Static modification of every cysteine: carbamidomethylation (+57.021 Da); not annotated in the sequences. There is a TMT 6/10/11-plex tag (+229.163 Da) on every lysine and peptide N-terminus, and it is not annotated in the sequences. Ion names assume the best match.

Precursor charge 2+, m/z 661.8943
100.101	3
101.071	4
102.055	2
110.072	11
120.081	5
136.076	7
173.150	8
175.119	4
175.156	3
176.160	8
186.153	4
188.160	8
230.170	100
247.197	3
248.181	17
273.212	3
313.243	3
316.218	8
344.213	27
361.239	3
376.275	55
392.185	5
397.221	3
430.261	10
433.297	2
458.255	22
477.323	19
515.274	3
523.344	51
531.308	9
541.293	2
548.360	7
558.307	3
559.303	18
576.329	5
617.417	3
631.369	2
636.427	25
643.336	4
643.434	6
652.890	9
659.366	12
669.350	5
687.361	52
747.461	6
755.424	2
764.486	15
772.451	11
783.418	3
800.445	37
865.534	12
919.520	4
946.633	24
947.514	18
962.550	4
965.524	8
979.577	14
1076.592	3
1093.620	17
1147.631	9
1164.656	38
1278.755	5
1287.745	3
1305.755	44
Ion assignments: y1 at 376.275, y2 at 523.344, y3 at 636.427, y4 at 764.486, y5 at 865.534, y6 at 979.577, b1 at 344.213, b2 at 458.255, b3 at 559.303, b4 at 687.361, b5 at 800.445, b6 at 947.514, y4-NH3 at 747.461, y6-NH3 at 962.550, b3-H2O at 541.293, b4-H2O at 669.350, b5-NH3 at 783.418, a1 at 316.218, a2 at 430.261, a3 at 531.308, a4 at 659.366, a5 at 772.451, a6 at 919.520, parent-H2O^2 at 652.890, Imm-Q at 101.071, Imm-F at 120.081, tag ion at 230.170
Proposed sequence: NNTQIFK
Match confidence: 99%
Modifications: only the fixed ones
Elemental formula: C54[13C]8H101N13[15N]2O16
Explained intensity: 64%
Bond coverage: 6 of 6

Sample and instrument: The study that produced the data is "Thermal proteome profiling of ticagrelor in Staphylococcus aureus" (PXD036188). Source species: Staphylococcus aureus. The sample: tmt mix: ticagrelor doses and temperatures (2D thermal proteome profiling). Proteolytic enzyme: trypsin. Which instrument? Q Exactive.